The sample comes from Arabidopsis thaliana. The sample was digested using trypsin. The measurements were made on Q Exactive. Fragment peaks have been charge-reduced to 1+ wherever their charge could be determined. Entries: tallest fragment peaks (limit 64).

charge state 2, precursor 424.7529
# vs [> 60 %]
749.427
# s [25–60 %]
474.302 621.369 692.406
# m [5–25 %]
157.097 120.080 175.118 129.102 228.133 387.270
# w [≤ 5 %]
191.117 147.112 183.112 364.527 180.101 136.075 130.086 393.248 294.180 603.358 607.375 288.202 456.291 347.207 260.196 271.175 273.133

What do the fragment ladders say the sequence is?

Precursor m/z 424.7529 at 2+ works out to 847.491 Da neutral mass.

y series, read from the C-terminus, starting from water plus a proton (19.018):
y1 175.118: +156.100 = R
y2 288.202: +113.084 = L/I
y3 387.270: +99.068 = V
y4 474.302: +87.032 = S
y5 621.369: +147.067 = F
y6 692.406: +71.037 = A
y7 749.427: +57.021 = G
Taking the last y ion from MH+ leaves 99.07 = V

b series read N-terminus first; origin at a proton (1.007):
b 157.097: +156.090 = tentatively R, or G + V, order unknown
b 228.133: +71.036 = A

The peptide VGAFSVLR is the match, with a theoretical mass of 847.492 Da. Caveat: nothing in these steps tells L from I.

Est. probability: 0.99
Interpreted peaks: 120.080 -> F immonium | 129.102 -> a2 | 157.097 -> b2 | 175.118 -> y1 | 228.133 -> b3 | 271.175 -> y2-NH3 | 288.202 -> y2 | 387.270 -> y3 | 456.291 -> y4-H2O | 474.302 -> y4 | 603.358 -> y5-H2O | 621.369 -> y5 | 692.406 -> y6 | 749.427 -> y7